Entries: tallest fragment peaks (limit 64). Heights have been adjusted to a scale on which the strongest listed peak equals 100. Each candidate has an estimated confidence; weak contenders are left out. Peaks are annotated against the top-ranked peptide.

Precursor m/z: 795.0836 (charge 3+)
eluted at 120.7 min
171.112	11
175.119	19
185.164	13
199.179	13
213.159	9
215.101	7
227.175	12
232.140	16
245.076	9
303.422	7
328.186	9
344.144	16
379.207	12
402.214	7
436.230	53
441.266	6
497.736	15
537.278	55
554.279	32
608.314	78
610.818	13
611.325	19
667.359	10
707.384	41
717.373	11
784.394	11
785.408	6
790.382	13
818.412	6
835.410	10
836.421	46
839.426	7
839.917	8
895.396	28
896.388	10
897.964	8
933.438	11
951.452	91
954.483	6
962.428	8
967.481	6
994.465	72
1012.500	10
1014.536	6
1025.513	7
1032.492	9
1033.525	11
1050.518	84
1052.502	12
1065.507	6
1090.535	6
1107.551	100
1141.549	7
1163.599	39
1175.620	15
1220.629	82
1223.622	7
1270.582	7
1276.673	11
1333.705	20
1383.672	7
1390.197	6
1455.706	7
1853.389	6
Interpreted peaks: 175.119 y1 +R | 232.140 y2 +G | 379.207 y3 +F | 436.230 y4 +G | 537.278 y5 +T | 608.314 y6 +A | 707.384 y7 +V | 836.421 y8 +E | 951.452 y9 +D | 1050.518 y10 +V | 1163.599 y11 +I | 1276.673 y12 +L | 402.214 b3 +KLC(cam) | 895.396 b7 | 994.465 b8 +V | 497.736 b8++ | 1107.551 b9 +L | 554.279 b9++ | 1220.629 b10 +L | 610.818 b10++ | 1333.705 b11 +I | 667.359 b11++ | 818.412 y8-H2O | 933.438 y9-H2O | 1090.535 b9-NH3 | 171.112 internal VA | 185.164 internal VL-CO | 199.179 internal LL-CO | 213.159 internal VL | 215.101 internal DV | 227.175 internal LL | 245.076 internal DE | 328.186 internal DVL | 344.144 internal VDE | 611.325 b10++ isotope
Candidate sequences:
1) KLC(cam)TNYDVLLIVDEVATGFGR (confidence 0.99)
Theoretical neutral mass: 2382.2253 Da; Precursor mass error: +1.5 ppm; Intensity explained: 82%; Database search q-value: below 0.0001; Organism: Bacillus atrophaeus; Neutral mass: 2382.229 Da

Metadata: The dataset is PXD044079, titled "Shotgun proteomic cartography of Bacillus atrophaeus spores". The sample was obtained from Bacillus atrophaeus ATCC 9372. Recorded for this sample: strain: ATCC 9372; material: spores; extract: SDS-PAGE single band, trypsin digest. Enzymatic digestion was performed using trypsin. These spectra were measured on Q Exactive HF.